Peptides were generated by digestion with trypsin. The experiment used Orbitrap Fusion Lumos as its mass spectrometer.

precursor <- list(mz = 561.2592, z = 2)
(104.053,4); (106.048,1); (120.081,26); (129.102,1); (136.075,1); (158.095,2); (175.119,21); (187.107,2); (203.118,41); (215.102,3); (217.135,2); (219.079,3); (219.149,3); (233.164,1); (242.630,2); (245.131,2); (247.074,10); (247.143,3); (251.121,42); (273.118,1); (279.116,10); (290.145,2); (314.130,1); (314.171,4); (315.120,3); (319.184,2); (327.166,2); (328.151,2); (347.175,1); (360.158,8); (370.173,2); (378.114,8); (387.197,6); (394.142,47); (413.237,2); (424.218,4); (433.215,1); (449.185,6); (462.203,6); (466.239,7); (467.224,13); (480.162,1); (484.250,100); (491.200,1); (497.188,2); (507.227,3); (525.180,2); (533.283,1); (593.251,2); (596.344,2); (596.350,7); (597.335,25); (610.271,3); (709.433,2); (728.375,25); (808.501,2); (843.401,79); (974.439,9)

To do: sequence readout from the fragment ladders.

Precursor record: m/z 561.2592 | charge 2+ | neutral mass 1120.504 Da.

y ladder as read from the C-terminus, with water plus a proton (19.018) as the base:
y1 175.119: +156.101 = R
y2 290.145: +115.026 = D
y3 387.197: +97.052 = P
y4 484.250: +97.053 = P
y5 597.335: +113.085 = L/I
y6 728.375: +131.040 = M
y7 843.401: +115.026 = D
y8 974.439: +131.038 = M
MH+ minus the last y ion: 147.07 = F

b ions, from the N-terminus, starting at a proton (1.007):
b2 279.116: +278.109 = tentatively D + Y, or F + M, order unknown
b3 394.142: +115.026 = D
b4 525.180: +131.038 = M

This spectrum was matched to FMDMLPPDR, which has a computed mass of 1120.505 Da. The ladders do not distinguish L from I.

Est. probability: 0.99
What each peak is: 484.250 -> y4 | 843.401 -> y7 | 394.142 -> b3 | 251.121 -> a2 | 120.081 -> imm(F) | 728.375 -> y6 | 597.335 -> y5 | 175.119 -> y1 | 467.224 -> y4-17 | 247.074 -> int(MD) | 279.116 -> b2 | 974.439 -> y8 | 378.114 -> int(MDM) | 360.158 -> int(DML) | 466.239 -> y4-18 | 387.197 -> y3 | 104.053 -> imm(M) | 219.079 -> int(MD-28) | 290.145 -> y2 | 217.135 -> int(ML-28) | 245.131 -> int(ML) | 370.173 -> y3-17 | 525.180 -> b4 | 242.630 -> y4(2+) | 497.188 -> a4 | 273.118 -> y2-17 | 491.200 -> int(MDML)